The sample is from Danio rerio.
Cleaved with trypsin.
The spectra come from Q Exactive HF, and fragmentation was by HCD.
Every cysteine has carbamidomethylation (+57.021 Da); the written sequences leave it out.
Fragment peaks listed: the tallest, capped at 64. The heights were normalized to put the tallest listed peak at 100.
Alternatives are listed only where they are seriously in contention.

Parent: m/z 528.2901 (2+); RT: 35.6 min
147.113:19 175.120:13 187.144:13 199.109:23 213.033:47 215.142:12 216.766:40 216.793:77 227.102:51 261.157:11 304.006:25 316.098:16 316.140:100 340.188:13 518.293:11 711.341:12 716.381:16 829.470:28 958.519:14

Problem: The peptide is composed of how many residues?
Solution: It contains 10 residues.

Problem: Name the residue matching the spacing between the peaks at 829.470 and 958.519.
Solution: Peak-to-peak difference 129.049; matches glutamate (E), residue mass 129.043.

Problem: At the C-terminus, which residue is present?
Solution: Lysine, written K.

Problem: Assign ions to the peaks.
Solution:
ion	m/z
y1	147.113
y2	261.157
y7	716.381
y8	829.470
y9	958.519
b2	227.102
b3	340.188
a2	199.109

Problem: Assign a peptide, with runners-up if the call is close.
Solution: PEIAAAEINK, 0.99

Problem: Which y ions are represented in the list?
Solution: y1, y2, y7, y8 and y9.

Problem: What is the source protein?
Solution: Serine (Or cysteine) proteinase inhibitor, clade A (Alpha-1 antiproteinase, antitrypsin), member 1, like precursor (serpina1l, A0A8N7V0N1), residues 190 to 199 (not unique: other genes encoding it, 1).

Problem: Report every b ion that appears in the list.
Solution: b2 and b3.